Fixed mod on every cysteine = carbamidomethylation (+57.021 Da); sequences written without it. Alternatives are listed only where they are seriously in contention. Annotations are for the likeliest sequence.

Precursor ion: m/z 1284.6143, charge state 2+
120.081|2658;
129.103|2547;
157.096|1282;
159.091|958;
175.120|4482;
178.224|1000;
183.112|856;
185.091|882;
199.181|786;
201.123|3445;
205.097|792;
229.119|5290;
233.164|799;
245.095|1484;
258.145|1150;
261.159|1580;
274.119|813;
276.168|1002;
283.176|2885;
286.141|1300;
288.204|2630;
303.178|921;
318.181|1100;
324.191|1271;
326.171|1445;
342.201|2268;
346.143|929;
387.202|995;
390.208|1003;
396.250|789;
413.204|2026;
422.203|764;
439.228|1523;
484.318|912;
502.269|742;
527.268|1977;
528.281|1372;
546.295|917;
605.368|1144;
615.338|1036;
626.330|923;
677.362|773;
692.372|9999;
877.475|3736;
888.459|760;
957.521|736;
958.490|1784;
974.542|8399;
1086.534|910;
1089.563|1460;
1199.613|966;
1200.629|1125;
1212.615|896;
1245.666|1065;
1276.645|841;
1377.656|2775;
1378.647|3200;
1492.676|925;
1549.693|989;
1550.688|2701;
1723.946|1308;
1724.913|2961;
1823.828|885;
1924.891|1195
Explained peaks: 175.12 is y1 +R, 276.17 is y2 +T, 439.23 is y3 +Y, 692.37 is y6 +PGV, 877.48 is y8 +GK, 974.54 is y9 +P, 1377.66 is y13, 1492.68 is y14 +D, 1549.69 is y15 +G, 229.12 is b2 +EV, 342.20 is b3 +L, 546.30 is b5 +FG, 422.20 is y3-NH3, 957.52 is y9-NH3, 324.19 is b3-H2O, 528.28 is b5-H2O, 201.12 is a2, 129.10 is int GV-CO, 157.10 is int GV, 205.10 is int FG, 233.16 is int LF-CO, 258.15 is int GVT, 261.16 is int LF, 274.12 is int SW, 283.18 is int PGK, 318.18 is int LFG, 120.08 is immonium F, 159.09 is immonium W
Peptide call: EVLFGVTSWGDGCGEPGKPGVYTR (99%)
Modifications: only the fixed ones
Calculated mass: 2567.2115 Da
Mass error: +1.0 ppm
Explained intensity: 59%
Cleavages seen: 12 of 23
Precursor neutral mass: 2567.214 Da
Residues whose order the peaks leave open: E1-V2, F4-G5, V6-W9, G12-E15, G17-K18, P19-V21

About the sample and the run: Sample details: run type: standard. The fragments were produced by HCD. Sample: chemically synthesised peptides.